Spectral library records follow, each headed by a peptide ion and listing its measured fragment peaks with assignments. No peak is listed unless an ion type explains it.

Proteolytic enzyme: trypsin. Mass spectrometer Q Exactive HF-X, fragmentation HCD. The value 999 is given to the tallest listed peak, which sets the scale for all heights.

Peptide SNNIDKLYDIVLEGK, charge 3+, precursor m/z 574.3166
129.10:639 (y1-H2O)
130.09:97 (y1-NH3)
136.08:999 (immonium Y)
147.11:228 (y1)
174.09:88 (a2)
185.06:281 (b2-NH3)
185.17:172 (internal IV-CO)
186.13:152 (y2-H2O)
200.14:265 (internal NI-CO)
201.13:237 (internal ID-CO)
202.08:874 (b2)
204.14:867 (y2)
213.16:183 (internal IV)
228.14:99 (internal NI)
229.12:130 (internal ID)
244.13:192 (internal DK)
251.11:233 (internal YD-CO)
279.10:170 (internal YD)
299.10:131 (b3-NH3)
300.16:91 (internal LEG)
315.17:319 (y3-H2O)
316.13:263 (b3)
328.19:116 (internal DIV)
333.18:464 (y3)
357.22:115 (internal IDK)
392.18:96 (internal LYD)
429.21:140 (b4)
446.27:965 (y4)
545.34:937 (y5)
646.87:220 (y11++)
658.42:417 (y6)
703.41:108 (y12++)
760.43:291 (y13++)
768.40:174 (b7-NH3)
773.45:565 (y7)
785.43:268 (b7)
936.52:405 (y8)
1046.49:174 (b9-NH3)
1049.60:226 (y9)
1063.51:252 (b9)
Assignment confidence: confident

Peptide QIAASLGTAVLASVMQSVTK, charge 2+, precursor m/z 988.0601
101.07:105 (a1)
214.16:999 (a2)
224.14:132 (b2-H2O)
225.13:89 (b2-NH3)
242.15:647 (b2)
248.16:217 (y2)
295.18:260 (b3-H2O)
296.16:522 (b3-NH3)
313.19:633 (b3)
329.19:86 (internal ASLG)
343.20:90 (internal IAAS)
347.23:85 (y3)
366.22:241 (b4-H2O)
367.20:351 (b4-NH3)
384.23:324 (b4)
434.27:274 (y4)
453.25:281 (b5-H2O)
454.24:278 (b5-NH3)
471.26:292 (b5)
556.35:87 (a6)
562.33:188 (y5)
566.34:213 (b6-H2O)
584.35:149 (b6)
641.37:86 (b7)
693.37:392 (y6)
724.41:127 (b8-H2O)
792.44:167 (y7)
795.45:158 (b9-H2O)
813.45:96 (b9)
879.47:531 (y8)
894.51:109 (b10-H2O)
912.53:86 (b10)
950.51:702 (y9)
979.06:426 (precursor-H2O++)
1063.59:781 (y10)
1162.66:574 (y11)
1233.70:432 (y12)
1334.75:308 (y13)
1373.76:118 (y14-H2O)
1391.77:997 (y14)
1504.86:257 (y15)
1591.89:284 (y16)
1662.93:146 (y17)
1733.97:184 (y18)
Assignment confidence: confident